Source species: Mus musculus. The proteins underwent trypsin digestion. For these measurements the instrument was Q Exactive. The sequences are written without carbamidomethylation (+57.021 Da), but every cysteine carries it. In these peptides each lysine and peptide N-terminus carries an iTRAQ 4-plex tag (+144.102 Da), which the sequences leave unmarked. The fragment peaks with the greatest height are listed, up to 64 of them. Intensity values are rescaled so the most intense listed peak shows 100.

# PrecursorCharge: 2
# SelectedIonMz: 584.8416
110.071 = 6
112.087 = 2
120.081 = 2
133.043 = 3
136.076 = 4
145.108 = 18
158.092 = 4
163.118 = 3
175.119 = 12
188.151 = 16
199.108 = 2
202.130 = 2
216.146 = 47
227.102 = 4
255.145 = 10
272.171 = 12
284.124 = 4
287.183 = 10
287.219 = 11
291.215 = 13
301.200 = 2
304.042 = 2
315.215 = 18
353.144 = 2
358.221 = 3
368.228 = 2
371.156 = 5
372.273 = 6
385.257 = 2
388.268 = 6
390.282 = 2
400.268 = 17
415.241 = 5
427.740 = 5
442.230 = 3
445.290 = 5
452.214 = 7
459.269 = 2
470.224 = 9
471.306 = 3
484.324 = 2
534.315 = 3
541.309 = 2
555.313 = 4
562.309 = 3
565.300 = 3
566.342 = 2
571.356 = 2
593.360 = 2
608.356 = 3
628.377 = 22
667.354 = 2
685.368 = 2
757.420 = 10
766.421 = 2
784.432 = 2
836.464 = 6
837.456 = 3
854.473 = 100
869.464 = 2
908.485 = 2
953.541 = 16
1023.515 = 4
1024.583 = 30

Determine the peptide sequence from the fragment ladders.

Since the precursor at m/z 584.8416 has charge 2+, its neutral mass is 1167.669 Da.

In the y series, reading runs from the C-terminus and begins at water plus a proton (19.018):
y1 175.119: +156.101 = R
y2 272.171: +97.052 = P
y3 385.257: +113.086 = L/I
y4 484.324: +99.067 = V
y5 571.356: +87.032 = S
y6 628.377: +57.021 = G
y7 757.420: +129.043 = E
y8 854.473: +97.053 = P
y9 953.541: +99.068 = V
From the final y ion to the full peptide (MH+): 215.13 = A with the terminal +144.10

b series, read from the N-terminus, beginning at a proton (1.007):
b1 216.146: +215.139 = A with the terminal +144.10
b2 315.215: +99.069 = V
b4 541.309: +226.094 = a gap (could be E + P, in either order)
b6 685.368: +144.059 = a gap (could be G + S, in either order)
b7 784.432: +99.064 = V
From the last b ion to the whole peptide (MH+ - H2O): 366.23 = a stretch of undetermined residues

The peptide that matches is AVPEGSVIPR, with a calculated mass of 1167.673 Da. Caveat: nothing in these steps tells L from I.

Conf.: 99%
Fragment matches:
| m/z | ion |
|---|---|
| 112.09 | imm R-NH3 |
| 145.11 | tag ion |
| 158.09 | y1-NH3 |
| 175.12 | y1 |
| 188.15 | a1 |
| 199.11 | internal-PE-CO |
| 216.15 | b1 |
| 227.10 | internal-PE |
| 255.15 | y2-NH3 |
| 272.17 | y2 |
| 284.12 | internal-PEG |
| 287.22 | a2 |
| 315.22 | b2 |
| 368.23 | y3-NH3 |
| 371.16 | internal-PEGS |
| 385.26 | y3 |
| 427.74 | y8²⁺ |
| 470.22 | internal-PEGSV |
| 484.32 | y4 |
| 541.31 | b4 |
| 571.36 | y5 |
| 628.38 | y6 |
| 667.35 | b6-H2O |
| 685.37 | b6 |
| 757.42 | y7 |
| 766.42 | b7-H2O |
| 784.43 | b7 |
| 836.46 | y8-H2O |
| 854.47 | y8 |
| 953.54 | y9 |